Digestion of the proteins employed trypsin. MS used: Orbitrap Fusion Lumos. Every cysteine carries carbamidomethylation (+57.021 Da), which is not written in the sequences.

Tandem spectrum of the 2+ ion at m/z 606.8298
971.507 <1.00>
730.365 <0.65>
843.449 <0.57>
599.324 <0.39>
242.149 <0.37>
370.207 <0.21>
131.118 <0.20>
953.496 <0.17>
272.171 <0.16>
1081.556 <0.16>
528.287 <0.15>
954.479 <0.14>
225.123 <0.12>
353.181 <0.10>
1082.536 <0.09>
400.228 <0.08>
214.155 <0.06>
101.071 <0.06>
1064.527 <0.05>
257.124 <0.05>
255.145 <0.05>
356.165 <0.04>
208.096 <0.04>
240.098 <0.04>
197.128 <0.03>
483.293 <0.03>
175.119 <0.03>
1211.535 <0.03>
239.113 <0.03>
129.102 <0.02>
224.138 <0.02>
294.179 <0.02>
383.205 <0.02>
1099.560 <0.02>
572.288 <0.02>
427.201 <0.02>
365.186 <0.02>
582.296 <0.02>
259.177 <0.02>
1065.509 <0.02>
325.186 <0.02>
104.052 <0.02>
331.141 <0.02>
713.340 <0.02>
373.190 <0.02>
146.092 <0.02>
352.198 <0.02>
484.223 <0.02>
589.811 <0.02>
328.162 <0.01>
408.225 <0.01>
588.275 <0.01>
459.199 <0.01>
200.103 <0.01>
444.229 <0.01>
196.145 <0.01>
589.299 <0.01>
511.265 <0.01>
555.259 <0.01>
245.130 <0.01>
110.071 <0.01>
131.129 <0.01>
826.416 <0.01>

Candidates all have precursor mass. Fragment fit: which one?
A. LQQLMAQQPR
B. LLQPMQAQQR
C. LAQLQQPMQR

A fits best. How many b and y ions does each candidate match? 12 for A, 2 for B and 2 for C.

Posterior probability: 99%
Peaks accounted for:
101.071: immonium Q
104.052: immonium M
175.119: y1
200.103: AQ internal
214.155: a2
224.138: b2-H2O
225.123: b2-NH3
242.149: b2
245.130: LM internal
255.145: y2-NH3
257.124: QQ internal
272.171: y2
328.162: AQQ internal
331.141: MAQ internal
352.198: b3-H2O
353.181: b3-NH3
370.207: b3
373.190: QLM internal
383.205: y3-NH3
400.228: y3
444.229: QLMA internal
459.199: MAQQ internal
483.293: b4
511.265: y4-NH3
528.287: y4
582.296: y5-NH3
599.324: y5
713.340: y6-NH3
730.365: y6
826.416: y7-NH3
843.449: y7
954.479: y8-NH3
971.507: y8
1082.536: y9-NH3
1099.560: y9